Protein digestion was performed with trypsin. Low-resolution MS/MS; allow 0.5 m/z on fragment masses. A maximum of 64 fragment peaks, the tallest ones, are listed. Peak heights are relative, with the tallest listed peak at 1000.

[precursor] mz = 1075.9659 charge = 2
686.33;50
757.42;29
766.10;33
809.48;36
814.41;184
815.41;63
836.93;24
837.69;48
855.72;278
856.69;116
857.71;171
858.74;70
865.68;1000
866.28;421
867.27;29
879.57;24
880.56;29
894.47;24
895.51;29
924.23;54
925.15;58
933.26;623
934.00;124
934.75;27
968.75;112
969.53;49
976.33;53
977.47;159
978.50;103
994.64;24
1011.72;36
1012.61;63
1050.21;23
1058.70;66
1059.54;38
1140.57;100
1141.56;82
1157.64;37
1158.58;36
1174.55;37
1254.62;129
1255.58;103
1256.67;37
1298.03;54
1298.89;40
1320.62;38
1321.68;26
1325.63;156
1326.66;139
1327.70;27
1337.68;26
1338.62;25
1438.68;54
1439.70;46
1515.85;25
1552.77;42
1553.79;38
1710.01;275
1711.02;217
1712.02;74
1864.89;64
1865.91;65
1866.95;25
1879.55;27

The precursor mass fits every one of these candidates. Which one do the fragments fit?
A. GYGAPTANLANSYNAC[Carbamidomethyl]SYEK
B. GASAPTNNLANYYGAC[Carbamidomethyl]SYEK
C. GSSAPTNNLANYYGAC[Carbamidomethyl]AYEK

B, i.e. GASAPTNNLANYYGAC[Carbamidomethyl]SYEK.

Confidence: confident, 99%
Labelled peaks: {"y_5": 686.33, "y_6": 757.42, "b_9-NH3": 809.48, "y_7": 814.41, "y_7 iso1": 815.41, "b_10-H2O": 879.57, "b_10-NH3": 880.56, "y_16++": 933.26, "y_17++": 968.75, "y_8": 977.47, "y_8 iso1": 978.50, "b_11-NH3": 994.64, "y_9": 1140.57, "y_9 iso1": 1141.56, "b_12-NH3": 1157.64, "b_12": 1174.55, "y_10": 1254.62, "y_10 iso1": 1255.58, "b_13-NH3": 1320.62, "b_13-NH3 iso1": 1321.68, "y_11": 1325.63, "y_11 iso1": 1326.66, "b_13": 1337.68, "b_13 iso1": 1338.62, "y_12": 1438.68, "y_12 iso1": 1439.70, "y_13": 1552.77, "y_13 iso1": 1553.79, "y_16": 1864.89, "y_16 iso1": 1865.91}